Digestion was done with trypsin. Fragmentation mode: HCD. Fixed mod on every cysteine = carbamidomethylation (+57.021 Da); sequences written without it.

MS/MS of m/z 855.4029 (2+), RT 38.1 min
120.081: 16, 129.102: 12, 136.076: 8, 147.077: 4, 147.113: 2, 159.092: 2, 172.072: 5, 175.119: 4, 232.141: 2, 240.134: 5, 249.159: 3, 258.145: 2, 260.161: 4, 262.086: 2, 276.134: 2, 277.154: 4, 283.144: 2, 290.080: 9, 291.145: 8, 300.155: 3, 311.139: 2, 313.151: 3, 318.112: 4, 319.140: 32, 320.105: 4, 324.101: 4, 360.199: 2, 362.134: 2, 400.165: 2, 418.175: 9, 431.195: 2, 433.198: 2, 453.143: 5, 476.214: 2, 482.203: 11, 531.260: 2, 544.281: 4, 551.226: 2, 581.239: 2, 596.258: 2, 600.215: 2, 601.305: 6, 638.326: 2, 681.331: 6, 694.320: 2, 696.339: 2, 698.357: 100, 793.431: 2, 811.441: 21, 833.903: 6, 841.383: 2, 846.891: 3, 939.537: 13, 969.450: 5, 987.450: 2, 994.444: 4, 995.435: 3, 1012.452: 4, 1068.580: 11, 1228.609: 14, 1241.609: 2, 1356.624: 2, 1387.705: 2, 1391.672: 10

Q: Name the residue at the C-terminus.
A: R, arginine.

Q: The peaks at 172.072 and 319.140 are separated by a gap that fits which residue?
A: The two peaks differ by 147.068; this matches phenylalanine (F), residue mass 147.068.

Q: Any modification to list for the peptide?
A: Yes, the peptide bears carbamylation on the N-terminus.

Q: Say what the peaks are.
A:
ion	m/z
F immonium	120.08
Y immonium	136.08
b2+	172.07
y1+	175.12
y2+	232.14
internal EK-H2O	240.13
internal EK	258.15
internal CE-CO	262.09
internal FY-CO	283.14
internal CE	290.08
a3+	291.15
internal FY	311.14
internal PSGA	313.15
b3+	319.14
internal YC	324.10
y4+	360.20
internal CEK-H2O	400.17
internal CEK	418.18
internal YCE	453.14
b4+	482.20
internal CEKL	531.26
y6+	544.28
internal YCEK	581.24
internal FYCE	600.22
y7+	601.31
y8-NH3+	681.33
y13++	696.34
y8+	698.36
y9-H2O+	793.43
y9+	811.44
parent-NH3++	846.89
y10+	939.54
b8-H2O+	994.44
b8-NH3+	995.44
b8+	1012.45
y11+	1068.58
y12+	1228.61
y13+	1391.67

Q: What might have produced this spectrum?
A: (+43.01)-GAFYCEKLPGPSGAGR
Confidence in the match: 0.99